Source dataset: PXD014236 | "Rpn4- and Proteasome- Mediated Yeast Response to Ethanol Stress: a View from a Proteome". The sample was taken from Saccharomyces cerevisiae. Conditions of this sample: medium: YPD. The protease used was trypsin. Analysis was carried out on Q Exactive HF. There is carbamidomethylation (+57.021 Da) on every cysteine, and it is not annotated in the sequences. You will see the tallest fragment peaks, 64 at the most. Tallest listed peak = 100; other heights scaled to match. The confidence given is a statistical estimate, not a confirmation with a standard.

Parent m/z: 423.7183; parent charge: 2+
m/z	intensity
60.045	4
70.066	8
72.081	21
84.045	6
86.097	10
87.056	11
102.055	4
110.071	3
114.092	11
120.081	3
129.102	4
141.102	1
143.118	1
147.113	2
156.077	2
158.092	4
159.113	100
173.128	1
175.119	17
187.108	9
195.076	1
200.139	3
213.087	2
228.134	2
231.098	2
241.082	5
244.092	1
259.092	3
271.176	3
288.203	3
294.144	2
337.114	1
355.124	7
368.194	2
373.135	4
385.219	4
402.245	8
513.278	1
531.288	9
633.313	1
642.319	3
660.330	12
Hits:
1. SVEENLR [99%]
Modifications: none | Molecular formula: C34H59N11O14 | Mass error: -2.7 ppm | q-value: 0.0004 | Protein: Glutamate--tRNA ligase, cytoplasmic (GUS1, P46655) | Residues: 319-325 | Measured neutral mass: 845.422 Da
Matched peaks: {"60.045": "a1", "72.081": "imm(V)", "84.045": "imm(E-18)", "86.097": "imm(L/I)", "87.056": "imm(N)", "102.055": "imm(E)", "158.092": "y1-17", "159.113": "a2", "175.119": "y1", "187.108": "b2", "200.139": "int NL-28", "228.134": "int NL", "231.098": "int EE-28", "241.082": "int EE-18", "244.092": "int EN", "259.092": "int EE", "271.176": "y2-17", "288.203": "y2", "355.124": "int EEN-18", "373.135": "int EEN", "385.219": "y3-17", "402.245": "y3", "513.278": "y4-18", "531.288": "y4", "642.319": "y5-18", "660.330": "y5"}